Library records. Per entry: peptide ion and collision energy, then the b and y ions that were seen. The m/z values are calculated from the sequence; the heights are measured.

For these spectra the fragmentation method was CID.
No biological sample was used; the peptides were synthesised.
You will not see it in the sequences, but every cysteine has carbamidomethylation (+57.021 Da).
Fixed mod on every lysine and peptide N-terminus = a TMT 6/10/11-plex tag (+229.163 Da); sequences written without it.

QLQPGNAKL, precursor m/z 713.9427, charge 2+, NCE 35
358.229	240	b1
471.313	230	b2
489.360	60	y2
560.397	50	y3
599.371	779	b3
648.395	320	b8^2
674.440	30	y4
696.424	50	b4
731.461	50	y5
753.446	20	b5
828.514	999	y6
867.489	40	b6
938.526	80	b7
956.573	140	y7
1069.657	180	y8

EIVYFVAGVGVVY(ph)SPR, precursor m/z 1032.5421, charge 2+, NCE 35
359.213	290	b1
472.297	280	b2
478.734	70	y8^2
507.244	30	y9^2
571.365	420	b3
592.297	30	y11^2
602.233	180	y4
665.831	40	y12^2
701.302	480	y5
734.429	440	b4
747.363	50	y13^2
800.370	130	y6
853.439	190	y15^2
857.392	789	y7
881.497	579	b5
956.460	360	y8
980.565	919	b6
1013.482	999	y9
1051.603	549	b7
1084.519	569	y10
1108.624	380	b8
1183.587	460	y11
1207.692	420	b9
1264.714	160	b10
1330.656	400	y12
1363.782	240	b11
1462.851	140	b12
1493.719	460	y13
1592.787	270	y14
1705.871	150	y15
1792.912	40	b14
1889.965	80	b15

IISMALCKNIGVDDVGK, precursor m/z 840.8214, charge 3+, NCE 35
343.254	200	b1
376.276	80	y1
433.297	170	y2
456.338	150	b2
532.366	549	y3
543.370	110	b3
647.393	460	y4
674.411	160	b4
688.414	160	b8^2
745.448	919	b5
751.951	120	y10^2
762.419	200	y5
801.977	599	b10^2
830.488	100	b11^2
858.532	120	b6
861.488	70	y6
880.022	250	b12^2
888.508	180	y12^2
918.509	519	y7
924.027	220	y13^2
937.536	689	b13^2
989.547	140	y14^2
995.049	999	b14^2
1018.563	50	b7
1031.593	130	y8
1033.063	519	y15^2
1044.583	150	b15^2
1073.094	70	b16^2
1089.605	689	y16^2
1145.636	200	y9
1375.821	20	b8
1489.864	20	b9
1502.894	20	y10
1602.948	20	b10

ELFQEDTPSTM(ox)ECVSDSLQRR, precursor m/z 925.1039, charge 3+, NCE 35
330.201	571	y5^2
359.213	71	b1
472.297	71	b2
560.780	143	y9^2
619.365	71	b3
659.395	143	y5
747.424	71	b4
876.466	143	b5
891.909	500	y15^2
991.493	999	b6
1092.541	214	b7
1151.507	71	y19^2
1276.626	214	b9
1300.096	143	b20^2

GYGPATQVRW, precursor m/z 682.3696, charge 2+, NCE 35
287.192	90	b1
361.198	20	y2
450.255	160	b2
460.267	30	y3
507.276	230	b3
580.325	999	b9^2
588.325	210	y4
604.329	20	b4
675.366	130	b5
689.373	40	y5
760.410	20	y6
776.414	160	b6
857.463	150	y7
904.473	290	b7
914.484	320	y8
1003.541	210	b8
1077.548	120	y9
1159.642	30	b9

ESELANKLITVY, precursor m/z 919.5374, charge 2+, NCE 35
359.213	40	b1
446.245	30	b2
575.287	80	b3
615.858	230	b7^2
672.400	559	b8^2
688.371	60	b4
728.942	999	b9^2
759.409	70	b5
779.466	799	b10^2
829.000	559	b11^2
873.452	60	b6
965.623	40	y6
1079.666	40	y7
1150.703	60	y8
1230.709	30	b7
1263.787	60	y9
1343.793	20	b8
1392.830	20	y10
1456.878	20	b9
1479.862	40	y11

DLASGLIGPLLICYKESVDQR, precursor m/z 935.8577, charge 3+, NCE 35
303.178	180	y2
345.197	70	b1
418.204	10	y3
458.281	50	b2
529.318	60	b3
604.305	50	y5
616.350	40	b4
627.338	20	y8^2
673.372	110	b5
707.353	30	y9^2
733.348	30	y6
763.895	30	y10^2
786.456	230	b6
820.437	40	y11^2
876.979	20	y12^2
899.540	250	b7
925.506	20	y13^2
954.017	70	y14^2
956.561	130	b8
1010.559	80	y15^2
1037.113	30	b15^2
1067.101	30	y16^2
1090.605	30	y7
1095.611	80	y17^2
1101.634	120	b16^2
1139.127	60	y18^2
1145.150	30	b17^2
1166.698	50	b10
1174.646	100	y19^2
1194.684	30	b18^2
1231.188	100	y20^2
1252.198	999	b19^2
1253.669	320	y8
1279.782	50	b11
1316.227	80	b20^2
1392.866	30	b12
1413.699	50	y9
1526.783	30	y10
1639.868	20	y11
1907.026	20	y14

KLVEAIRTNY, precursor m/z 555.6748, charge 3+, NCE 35
294.218	583	b1^2
350.760	832	b2^2
400.294	999	b3^2
464.815	999	b4^2
500.334	916	b5^2
666.357	166	y5
737.394	500	y6
742.472	83	b9^2
866.437	666	y7
965.505	250	y8
1078.589	166	y9